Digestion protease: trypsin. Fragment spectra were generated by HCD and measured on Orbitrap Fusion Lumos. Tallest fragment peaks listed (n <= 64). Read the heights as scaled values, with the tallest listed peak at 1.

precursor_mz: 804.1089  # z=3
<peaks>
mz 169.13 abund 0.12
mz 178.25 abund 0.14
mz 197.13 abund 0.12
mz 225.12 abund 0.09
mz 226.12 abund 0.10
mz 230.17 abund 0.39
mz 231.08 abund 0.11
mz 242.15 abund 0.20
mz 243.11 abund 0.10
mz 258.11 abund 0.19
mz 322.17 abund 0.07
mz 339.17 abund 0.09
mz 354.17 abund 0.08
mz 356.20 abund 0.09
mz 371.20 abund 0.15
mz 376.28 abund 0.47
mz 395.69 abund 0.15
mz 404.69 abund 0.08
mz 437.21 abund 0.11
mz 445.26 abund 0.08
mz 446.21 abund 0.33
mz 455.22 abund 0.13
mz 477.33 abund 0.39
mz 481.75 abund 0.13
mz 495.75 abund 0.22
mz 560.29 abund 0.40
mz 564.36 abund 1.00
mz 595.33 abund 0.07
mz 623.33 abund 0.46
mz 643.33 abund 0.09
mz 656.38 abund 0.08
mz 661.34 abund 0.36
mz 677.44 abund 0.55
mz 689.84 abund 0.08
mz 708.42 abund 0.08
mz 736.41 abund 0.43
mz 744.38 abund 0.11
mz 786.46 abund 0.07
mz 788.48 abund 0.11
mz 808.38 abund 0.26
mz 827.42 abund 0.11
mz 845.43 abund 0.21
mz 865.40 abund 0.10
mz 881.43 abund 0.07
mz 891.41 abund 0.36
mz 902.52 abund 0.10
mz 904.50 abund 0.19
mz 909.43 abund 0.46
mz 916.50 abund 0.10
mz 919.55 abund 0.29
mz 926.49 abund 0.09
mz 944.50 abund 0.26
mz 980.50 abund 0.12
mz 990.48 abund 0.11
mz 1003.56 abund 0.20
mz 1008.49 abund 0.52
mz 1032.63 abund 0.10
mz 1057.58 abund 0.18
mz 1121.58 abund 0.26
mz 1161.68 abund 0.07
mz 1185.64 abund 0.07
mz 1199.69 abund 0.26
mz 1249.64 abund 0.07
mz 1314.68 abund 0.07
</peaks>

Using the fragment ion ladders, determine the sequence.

The neutral mass calculated from the precursor m/z 804.1089 and charge 3+ is 2409.305 Da.

y series | from C-terminus | start H2O + H+ (19.018):
y1 376.28: +357.26 = K(+229.16)
y2 477.33: +101.05 = T
y3 564.36: +87.03 = S
y4 677.44: +113.08 = L/I
y6 919.55: +242.11 = a gap, perhaps E + L/I, or N + Q
y7 1032.63: +113.08 = L/I
y8 1161.68: +129.05 = E
The last y ion falls 1248.63 short of MH+, which corresponds to residues left unassigned

The b ions, taken from the N-terminus, build up from a proton (1.007):
b2 445.26: +444.25 = a gap, perhaps N + T, or Q + S, after taking off the terminal +229.16
b3 560.29: +115.03 = D
b4 661.34: +101.05 = T
b5 808.38: +147.04 = M(+15.99)
b6 909.43: +101.05 = T
b7 1008.49: +99.06 = V
b8 1121.58: +113.09 = L/I
b9 1249.64: +128.06 = Q

Putting the steps together: {444.25}DTM[Oxidation]TVLQEL{242.11}LSTK[TMT6plex]. This is not a full sequence. Leu and Ile weigh the same, so both are written L.

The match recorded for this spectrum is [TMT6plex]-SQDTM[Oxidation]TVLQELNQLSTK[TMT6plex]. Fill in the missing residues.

444.25 Da is [TMT6plex]-SQ, whose residues add up to 444.254.
242.11 Da is NQ, whose residues add up to 242.102.
Peptide mass: 2409.283 Da (calculated).

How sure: 0.99
Annotation: cleaved tag (230.17), LQ internal (242.15), NQ internal (243.11), QE internal (258.11), LNQ internal (356.20), LQE internal (371.20), y1+ (376.28), b2+ (445.26), y2+ (477.33), b3+ (560.29), y3+ (564.36), b4-H2O+ (643.33), b4+ (661.34), y4+ (677.44), b5-CH4SO+ (744.38), y5-NH3+ (788.48), b5+ (808.38), b6-CH4SO+ (845.43), a6+ (881.43), b6-H2O+ (891.41), y6-NH3+ (902.52), b6+ (909.43), y6+ (919.55), b7-CH4SO+ (944.50), a7+ (980.50), b7-H2O+ (990.48), b7+ (1008.49), y7+ (1032.63), b8-CH4SO+ (1057.58), b8+ (1121.58), y8+ (1161.68), b9-CH4SO+ (1185.64), b9+ (1249.64), b10-CH4SO+ (1314.68)